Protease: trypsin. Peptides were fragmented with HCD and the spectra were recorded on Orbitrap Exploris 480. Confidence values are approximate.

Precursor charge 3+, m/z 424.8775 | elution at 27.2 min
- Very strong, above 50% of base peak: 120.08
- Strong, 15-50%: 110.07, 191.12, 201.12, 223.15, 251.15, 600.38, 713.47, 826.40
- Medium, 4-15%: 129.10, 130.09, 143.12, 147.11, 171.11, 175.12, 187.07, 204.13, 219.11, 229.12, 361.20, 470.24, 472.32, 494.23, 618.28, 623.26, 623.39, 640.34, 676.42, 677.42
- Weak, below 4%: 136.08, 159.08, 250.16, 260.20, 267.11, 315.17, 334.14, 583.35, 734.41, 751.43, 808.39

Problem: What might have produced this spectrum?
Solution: FADIGEGLHEGK
Estimated confidence: high, 99%

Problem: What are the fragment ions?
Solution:
147.11 y1
204.13 y2
470.24 y4
640.34 y6
826.40 y8
219.11 b2
334.14 b3
129.10 y1-H2O
130.09 y1-NH3
315.17 y3-H2O
808.39 y8-H2O
191.12 a2
143.12 int(IG-CO)
159.08 int(AD-CO)
171.11 int(IG)
187.07 int(AD)
201.12 int(DI-CO)
223.15 int(LH-CO)
229.12 int(DI)
251.15 int(LH)
267.11 int(HE)
110.07 imm(H)
120.08 imm(F)

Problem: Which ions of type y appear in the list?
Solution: y1, y2, y4, y6 and y8.